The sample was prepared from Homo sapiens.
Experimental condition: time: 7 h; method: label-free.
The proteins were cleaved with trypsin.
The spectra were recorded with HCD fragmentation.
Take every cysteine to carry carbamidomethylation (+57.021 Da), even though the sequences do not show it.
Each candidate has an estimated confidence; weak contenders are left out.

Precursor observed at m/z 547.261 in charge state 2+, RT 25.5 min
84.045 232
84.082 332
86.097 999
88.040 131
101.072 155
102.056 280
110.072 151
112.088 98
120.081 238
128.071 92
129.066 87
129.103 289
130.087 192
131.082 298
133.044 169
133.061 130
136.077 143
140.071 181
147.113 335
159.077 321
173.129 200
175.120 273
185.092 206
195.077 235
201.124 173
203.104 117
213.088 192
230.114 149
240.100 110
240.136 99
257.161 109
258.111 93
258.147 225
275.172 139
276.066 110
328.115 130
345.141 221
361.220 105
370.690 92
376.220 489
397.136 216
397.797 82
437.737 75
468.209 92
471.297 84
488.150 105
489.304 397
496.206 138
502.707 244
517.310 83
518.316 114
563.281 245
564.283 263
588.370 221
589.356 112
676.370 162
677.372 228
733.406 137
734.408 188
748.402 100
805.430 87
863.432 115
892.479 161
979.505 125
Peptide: ETDCVLTQK
Match confidence: near certain
Modifications: only the fixed ones
Elemental formula: C44H76N12O18S
Calculated monoisotopic mass: 1092.5121 Da
Cleavages seen: 7 of 8
Protein: Poly(A) polymerase alpha (PAPOLA, P51003)
Location: 33-41
Species: Homo sapiens
Observed mass: 1092.507 Da
Stretches of unproven order: E1-T2
Ion assignments: 84.045 -> imm E-H2O | 84.082 -> imm K-NH3 | 86.097 -> imm L/I | 88.040 -> imm D | 101.072 -> imm Q | 102.056 -> a1 | 129.103 -> y1-H2O | 130.087 -> y1-NH3 | 133.044 -> imm C(cam) | 147.113 -> y1 | 203.104 -> a2 | 213.088 -> b2-H2O | 257.161 -> y2-H2O | 258.147 -> y2-NH3 | 275.172 -> y2 | 328.115 -> b3-H2O | 376.220 -> y3 | 471.297 -> y4-H2O | 488.150 -> b4-H2O | 489.304 -> y4 | 588.370 -> y5 | 748.402 -> y6 | 863.432 -> y7